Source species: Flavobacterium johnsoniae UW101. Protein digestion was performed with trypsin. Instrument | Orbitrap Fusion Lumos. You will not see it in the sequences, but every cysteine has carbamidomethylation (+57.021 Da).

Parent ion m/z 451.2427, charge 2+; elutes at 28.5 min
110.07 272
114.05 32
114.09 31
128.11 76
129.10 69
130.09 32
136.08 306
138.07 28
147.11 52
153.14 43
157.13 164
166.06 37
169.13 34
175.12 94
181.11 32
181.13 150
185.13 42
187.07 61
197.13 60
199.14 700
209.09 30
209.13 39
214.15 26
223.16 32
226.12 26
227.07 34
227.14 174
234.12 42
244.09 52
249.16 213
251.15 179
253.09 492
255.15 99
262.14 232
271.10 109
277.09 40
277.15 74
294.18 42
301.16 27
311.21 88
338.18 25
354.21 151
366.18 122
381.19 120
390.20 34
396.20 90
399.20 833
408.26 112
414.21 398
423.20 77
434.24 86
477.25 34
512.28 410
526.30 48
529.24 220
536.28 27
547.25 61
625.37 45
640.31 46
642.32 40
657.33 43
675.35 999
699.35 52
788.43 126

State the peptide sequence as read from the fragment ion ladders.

The 2+ precursor ion, m/z 451.2427, has neutral mass 900.471 Da.

y series (read from the C-terminus; start 19.018, water plus a proton):
y1 147.11: +128.09 = K
y2 262.14: +115.03 = D
y3 399.20: +137.06 = H
y4 512.28: +113.08 = L/I
y5 675.35: +163.07 = Y
y6 788.43: +113.08 = L/I
End of the y ladder to MH+: 113.05 = A with the terminal +42.01

b ladder as read from the N-terminus, with a proton (1.007) as the base:
b1 114.05: +113.04 = A with the terminal +42.01
b2 227.14: +113.09 = L/I
b3 390.20: +163.06 = Y

So the match is (+42.01)-AIYLHDK, and its mass works out to 900.471 Da. The ladders do not distinguish L from I.

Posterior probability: 0.85
Interpreted peaks:
- imm(H), 110.07
- b1, 114.05
- y1-H2O, 129.10
- y1-NH3, 130.09
- imm(Y), 136.08
- y1, 147.11
- a2, 199.14
- b2-H2O, 209.13
- LH-CO internal, 223.16
- b2, 227.14
- IY-CO internal, 249.16
- LH internal, 251.15
- HD internal, 253.09
- y2, 262.14
- IY internal, 277.15
- y5^2+, 338.18
- LHD internal, 366.18
- y3-H2O, 381.19
- b3, 390.20
- y3, 399.20
- YLH internal, 414.21
- y4, 512.28
- YLHD internal, 529.24
- y5-H2O, 657.33
- y5, 675.35
- y6, 788.43